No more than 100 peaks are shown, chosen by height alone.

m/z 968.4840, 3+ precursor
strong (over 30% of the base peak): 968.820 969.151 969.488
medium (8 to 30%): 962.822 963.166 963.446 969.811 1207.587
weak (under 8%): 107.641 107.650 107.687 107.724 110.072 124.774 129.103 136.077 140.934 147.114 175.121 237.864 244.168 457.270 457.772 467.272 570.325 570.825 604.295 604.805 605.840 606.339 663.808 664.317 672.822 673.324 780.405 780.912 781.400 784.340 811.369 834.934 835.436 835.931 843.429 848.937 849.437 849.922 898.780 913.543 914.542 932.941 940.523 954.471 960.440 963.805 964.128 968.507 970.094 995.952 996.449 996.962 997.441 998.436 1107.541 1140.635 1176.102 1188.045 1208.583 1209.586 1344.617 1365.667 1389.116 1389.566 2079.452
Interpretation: NPVRLPVHPEAFSDHPLWQEYSER - good
PTMs: none
Formula: C132H191N37O38
Share of listed intensity explained: 18%
Backbone bonds with an ion: 8 of 23
Species: Acididesulfobacillus acetoxydans
Measured neutral mass: 2902.430 Da
Residues the ladder does not order: N1-R4, L5-H8, P9-E10, F12-D14, P16-W18, Q19-E23
Marked peaks: 1207.587: y9 | 962.822: parent-NH3³⁺ | 1208.583: y9+i | 913.543: b8 | 914.542: b8+i | 780.912: b14²⁺+i | 780.405: b14²⁺ | 848.937: b15²⁺ | 1209.586: y9+2i | 136.077: Y immonium | 673.324: y10²⁺+i | 811.369: y6 | 995.952: y16²⁺ | 606.339: b11²⁺+i | 110.072: H immonium | 175.121: y1 | 672.822: y10²⁺ | 570.325: b10²⁺ | 663.808: y10-H2O²⁺ | 605.840: b11²⁺ | 604.295: y9²⁺ | 1344.617: y10 | 457.270: b8²⁺ | 570.825: b10²⁺+i | 457.772: b8²⁺+i | 467.272: b4 | 664.317: y10-NH3²⁺

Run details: Biological source: Acididesulfobacillus acetoxydans. Conditions of this sample: strain: DSM 29876; material: cells; medium: anoxic basal medium with glycerol and yeast extract; time: mid-exponential phase; treatment: nitrate as electron acceptor (20 mM nitrate). Digestion: trypsin. Measured on Orbitrap Exploris 480 (HCD).